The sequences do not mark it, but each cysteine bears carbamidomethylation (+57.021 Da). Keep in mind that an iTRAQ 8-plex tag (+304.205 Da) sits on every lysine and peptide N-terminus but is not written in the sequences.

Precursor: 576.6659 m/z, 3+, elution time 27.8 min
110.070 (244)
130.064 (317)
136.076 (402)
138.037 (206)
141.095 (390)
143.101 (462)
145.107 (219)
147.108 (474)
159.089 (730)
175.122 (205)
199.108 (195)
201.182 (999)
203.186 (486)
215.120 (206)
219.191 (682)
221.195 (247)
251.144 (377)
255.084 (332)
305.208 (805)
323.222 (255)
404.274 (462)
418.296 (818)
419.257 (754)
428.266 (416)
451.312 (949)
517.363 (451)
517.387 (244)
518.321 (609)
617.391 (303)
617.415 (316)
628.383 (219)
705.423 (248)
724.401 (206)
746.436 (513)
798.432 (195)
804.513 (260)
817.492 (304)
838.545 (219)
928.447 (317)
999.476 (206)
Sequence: NVVEALEAM[Oxidation]K
ID confidence: 0.99
Molecular formula: C61[13C]14H130N18[15N]2O23S
Monoisotopic mass: 1726.9749 Da
Precursor mass error: +0.6 ppm
Share of listed intensity explained: 20%
Cleavages seen: 6 of 9
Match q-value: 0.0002
Neutral mass: 1726.976 Da
Residues whose order the peaks leave open: A5-L6, E7-M9
Explained peaks: [(419.26, "b1+"), (451.31, "y1+"), (518.32, "b2+"), (617.39, "b3+"), (746.44, "b4+"), (798.43, "y4+")]

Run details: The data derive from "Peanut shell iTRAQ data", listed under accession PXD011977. organism=Arachis hypogaea. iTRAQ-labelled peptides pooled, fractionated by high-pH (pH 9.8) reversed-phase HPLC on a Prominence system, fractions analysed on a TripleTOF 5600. Sample details: run type: fraction series; material: shell; extract: high-pH reversed-phase peptide fraction; itraq channels: mixed treatment conditions. Cleaved with trypsin. The peptides were measured on TripleTOF 5600.